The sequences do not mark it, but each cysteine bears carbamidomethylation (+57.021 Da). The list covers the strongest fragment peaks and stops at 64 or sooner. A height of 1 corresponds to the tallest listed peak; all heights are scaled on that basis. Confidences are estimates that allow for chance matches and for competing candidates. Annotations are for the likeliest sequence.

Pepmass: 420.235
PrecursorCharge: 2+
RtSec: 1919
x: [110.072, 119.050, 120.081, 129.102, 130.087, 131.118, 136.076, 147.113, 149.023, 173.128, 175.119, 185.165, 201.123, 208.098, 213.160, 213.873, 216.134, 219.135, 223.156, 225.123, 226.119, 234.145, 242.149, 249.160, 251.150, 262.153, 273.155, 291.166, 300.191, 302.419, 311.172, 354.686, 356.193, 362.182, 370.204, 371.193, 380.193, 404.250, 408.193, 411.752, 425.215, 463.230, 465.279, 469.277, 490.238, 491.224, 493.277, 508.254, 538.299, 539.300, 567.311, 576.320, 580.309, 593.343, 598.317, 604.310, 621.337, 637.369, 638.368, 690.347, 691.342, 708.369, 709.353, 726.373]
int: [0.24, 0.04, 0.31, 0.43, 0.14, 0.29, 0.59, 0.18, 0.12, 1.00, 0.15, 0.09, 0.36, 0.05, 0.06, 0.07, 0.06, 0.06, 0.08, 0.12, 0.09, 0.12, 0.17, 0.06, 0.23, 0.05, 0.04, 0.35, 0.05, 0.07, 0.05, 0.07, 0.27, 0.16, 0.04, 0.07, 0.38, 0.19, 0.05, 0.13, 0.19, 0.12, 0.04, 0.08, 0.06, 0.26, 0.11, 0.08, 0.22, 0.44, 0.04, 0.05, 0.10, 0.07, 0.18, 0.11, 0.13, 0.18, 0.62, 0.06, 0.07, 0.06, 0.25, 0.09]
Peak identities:
ELH internal	380.193
y2-H2O+	201.123
y3+	356.193
y6-NH3+	709.353
Imm-H	110.072
y5+	598.317
b2+	242.149
ELH-H2O internal	362.182
b5+	621.337
b2-NH3+	225.123
ELHL internal	493.277
b5-NH3+	604.310
y5-H2O+	580.309
y6+	726.373
QELH internal	508.254
y4+	469.277
b3+	371.193
y6-H2O++	354.686
a5+	593.343
y2+	219.135
y6-H2O+	708.369
b5++	311.172
Suggested sequence: LQELHLS
Certainty: confident
Calculated monoisotopic mass: 838.4549 Da
Intensity explained: 30%
Backbone bonds with an ion: 5 of 6
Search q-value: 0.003
Peptide ends: one end was not made by the enzyme
Residues the ladder does not order: L6-S7

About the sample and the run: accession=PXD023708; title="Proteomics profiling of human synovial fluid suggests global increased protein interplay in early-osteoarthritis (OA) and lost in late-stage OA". The origin of the sample is Homo sapiens. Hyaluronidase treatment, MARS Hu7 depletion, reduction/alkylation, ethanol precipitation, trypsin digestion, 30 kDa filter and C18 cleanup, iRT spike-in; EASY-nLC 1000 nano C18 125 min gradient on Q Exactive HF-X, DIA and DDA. Sample conditions: material: synovial fluid; clinical group: knee osteoarthritis. The peptides come from proteins digested with trypsin. The peptide ions were fragmented by HCD; the mass spectrometer was Q Exactive HF-X.